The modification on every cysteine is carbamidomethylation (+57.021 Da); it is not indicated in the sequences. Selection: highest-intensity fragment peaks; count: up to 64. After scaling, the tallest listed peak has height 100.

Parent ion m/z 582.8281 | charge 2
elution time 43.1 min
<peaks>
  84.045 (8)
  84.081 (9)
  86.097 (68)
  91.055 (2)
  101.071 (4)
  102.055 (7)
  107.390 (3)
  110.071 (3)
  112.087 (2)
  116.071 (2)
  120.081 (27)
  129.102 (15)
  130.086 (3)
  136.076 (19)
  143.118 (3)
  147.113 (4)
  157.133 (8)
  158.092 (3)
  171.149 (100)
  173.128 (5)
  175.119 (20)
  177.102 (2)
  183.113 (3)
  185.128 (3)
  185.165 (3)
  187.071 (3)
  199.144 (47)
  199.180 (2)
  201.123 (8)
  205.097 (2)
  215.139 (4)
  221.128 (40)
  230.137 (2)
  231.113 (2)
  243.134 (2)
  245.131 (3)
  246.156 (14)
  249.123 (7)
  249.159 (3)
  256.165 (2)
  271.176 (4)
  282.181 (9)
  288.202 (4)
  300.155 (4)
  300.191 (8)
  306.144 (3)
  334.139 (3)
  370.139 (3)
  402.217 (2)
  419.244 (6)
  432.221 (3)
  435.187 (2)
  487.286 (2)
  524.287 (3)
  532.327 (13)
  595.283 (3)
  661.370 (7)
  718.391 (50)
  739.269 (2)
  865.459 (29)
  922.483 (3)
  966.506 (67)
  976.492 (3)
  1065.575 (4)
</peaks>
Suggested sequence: VVTFGEIMLR
Reliability: very high, 99%
Chemical formula: C53H89N13O14S
Precursor error: +3.8 ppm
Intensity explained: 82%
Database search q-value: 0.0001
Source protein: 2-dehydro-3-deoxygluconokinase (kdgK_1, C7G721)
Protein positions: 5-14
Species: Roseburia intestinalis
Observed mass: 1163.642 Da
Labelled peaks:
171.149 → a2
86.097 → L/I immonium
966.506 → y8
718.391 → y6
199.144 → b2
221.128 → internal TF-CO
865.459 → y7
120.081 → F immonium
175.119 → y1
532.327 → y4
282.181 → b3-H2O
300.191 → b3
84.045 → E-H2O immonium
201.123 → internal VT
249.123 → internal TF
661.370 → y5
102.055 → E immonium
419.244 → y3
173.128 → internal VT-CO
1065.575 → y9
271.176 → y2-NH3
288.202 → y2
215.139 → internal EI-CO
300.155 → internal GEI
158.092 → y1-NH3
334.139 → internal FGE
187.071 → internal GE
245.131 → internal IM
183.113 → internal VT-H2O
306.144 → internal TFG
524.287 → y9-H2O^2
205.097 → internal FG
402.217 → y3-NH3
231.113 → internal TF-H2O
435.187 → internal TFGE
177.102 → internal FG-CO
112.087 → R-NH3 immonium
243.134 → internal EI

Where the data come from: Biological source: Roseburia intestinalis L1-82. Protease for the digest: trypsin. Instrument: Q Exactive; fragmentation: HCD.